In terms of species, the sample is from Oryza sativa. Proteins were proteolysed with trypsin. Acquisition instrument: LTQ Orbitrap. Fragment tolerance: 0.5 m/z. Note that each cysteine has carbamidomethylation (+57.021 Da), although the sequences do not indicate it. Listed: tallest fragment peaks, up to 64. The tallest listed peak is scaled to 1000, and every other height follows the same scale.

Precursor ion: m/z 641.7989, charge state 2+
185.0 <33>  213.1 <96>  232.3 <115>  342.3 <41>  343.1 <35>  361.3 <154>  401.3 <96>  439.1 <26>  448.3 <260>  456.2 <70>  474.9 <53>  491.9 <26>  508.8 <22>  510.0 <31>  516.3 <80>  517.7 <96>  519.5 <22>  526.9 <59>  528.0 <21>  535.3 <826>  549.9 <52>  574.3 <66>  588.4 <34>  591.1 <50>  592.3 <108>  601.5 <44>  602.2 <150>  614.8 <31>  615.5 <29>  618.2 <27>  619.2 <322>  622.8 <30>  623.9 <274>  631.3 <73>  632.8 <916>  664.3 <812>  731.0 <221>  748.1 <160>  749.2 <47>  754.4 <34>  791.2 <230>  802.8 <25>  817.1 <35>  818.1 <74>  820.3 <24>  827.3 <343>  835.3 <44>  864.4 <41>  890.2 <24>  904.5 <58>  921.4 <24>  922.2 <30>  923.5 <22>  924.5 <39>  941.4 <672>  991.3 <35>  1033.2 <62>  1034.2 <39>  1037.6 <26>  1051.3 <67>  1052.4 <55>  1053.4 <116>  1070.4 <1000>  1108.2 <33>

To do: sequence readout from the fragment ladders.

The precursor appears at m/z 641.7989 with charge 2+; its neutral mass is 1281.583 Da.

The y ladder begins at 19.018 (water plus a proton) and is read from the C-terminus:
y2 232.3: +213.3 = a mass that would fit G + R, or N + V
y3 361.3: +129.0 = E
y4 448.3: +87.0 = S
y5 535.3: +87.0 = S
y6 664.3: +129.0 = E
y7 827.3: +163.0 = Y
y8 941.4: +114.1 = N
y9 1070.4: +129.0 = E
Remainder from the last y ion to MH+: 212.2 = a mass that would fit D + P, or L/I + V

b ladder as read from the N-terminus, with a proton (1.007) as the base:
b2 213.1: +212.1 = a mass that would fit D + P, or L/I + V
b3 342.3: +129.2 = E
b4 456.2: +113.9 = N
b5 619.2: +163.0 = Y
b6 748.1: +128.9 = E
b7 835.3: +87.2 = S

Combined: (212.1 Da)ENYESSE(213.3 Da). These steps give only the mass of each gap.

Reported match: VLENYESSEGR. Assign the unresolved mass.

VL accounts for the 212.1 gap (calc. 212.152).
GR accounts for the 213.3 gap (calc. 213.123).
Peptide mass: 1281.584 Da (calculated).

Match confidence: secure
Peak assignments:
- 185.0: a2
- 213.1: b2
- 232.3: y2
- 342.3: b3
- 361.3: y3
- 439.1: b4-NH3
- 448.3: y4
- 456.2: b4
- 535.3: y5
- 592.3: y10^2+
- 602.2: b5-NH3
- 619.2: b5
- 632.8: p-H2O^2+
- 664.3: y6
- 748.1: b6
- 749.2: b6 isotope
- 827.3: y7
- 835.3: b7
- 904.5: b8-H2O
- 923.5: y8-H2O
- 941.4: y8
- 1053.4: y9-NH3
- 1070.4: y9